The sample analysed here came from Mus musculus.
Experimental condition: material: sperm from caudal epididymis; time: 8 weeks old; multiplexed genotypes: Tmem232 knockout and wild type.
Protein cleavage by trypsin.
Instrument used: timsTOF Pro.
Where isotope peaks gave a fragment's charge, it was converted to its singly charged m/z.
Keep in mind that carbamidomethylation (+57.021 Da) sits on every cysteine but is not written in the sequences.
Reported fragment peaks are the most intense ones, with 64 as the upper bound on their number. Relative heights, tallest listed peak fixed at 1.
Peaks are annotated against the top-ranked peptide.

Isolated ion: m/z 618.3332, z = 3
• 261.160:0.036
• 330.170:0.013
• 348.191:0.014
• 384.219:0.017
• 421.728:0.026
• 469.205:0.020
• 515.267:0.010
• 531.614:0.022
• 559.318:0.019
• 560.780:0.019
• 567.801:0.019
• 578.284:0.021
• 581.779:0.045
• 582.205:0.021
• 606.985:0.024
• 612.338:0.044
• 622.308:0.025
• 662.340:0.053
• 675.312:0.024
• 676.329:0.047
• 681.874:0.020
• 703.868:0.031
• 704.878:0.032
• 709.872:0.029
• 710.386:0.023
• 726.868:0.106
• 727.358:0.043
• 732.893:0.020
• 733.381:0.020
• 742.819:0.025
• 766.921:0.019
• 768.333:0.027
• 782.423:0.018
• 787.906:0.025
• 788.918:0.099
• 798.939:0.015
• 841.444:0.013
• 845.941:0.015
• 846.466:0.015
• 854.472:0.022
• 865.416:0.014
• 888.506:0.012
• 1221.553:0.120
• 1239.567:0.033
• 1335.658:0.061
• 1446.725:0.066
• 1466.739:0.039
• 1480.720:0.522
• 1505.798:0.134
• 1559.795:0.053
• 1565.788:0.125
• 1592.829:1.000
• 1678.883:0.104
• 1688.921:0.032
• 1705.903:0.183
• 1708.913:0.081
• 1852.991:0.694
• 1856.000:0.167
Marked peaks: 681.874 is y11^2+, 1592.829 is y13, 531.614 is y13^3+, 261.160 is b2, 733.381 is b6, 662.340 is b11^2+, 726.868 is b12^2+, 1565.788 is b13, 1678.883 is b14, 787.906 is y13-18^2+, 612.338 is precursor-18^3+, 1852.991 is precursor, 330.170 is internal SEL
Proposed sequence: IFTQ(+0.98)LEEFRASELLR - 0.80; or another sequence or form - 0.20
Observed mass: 1851.978 Da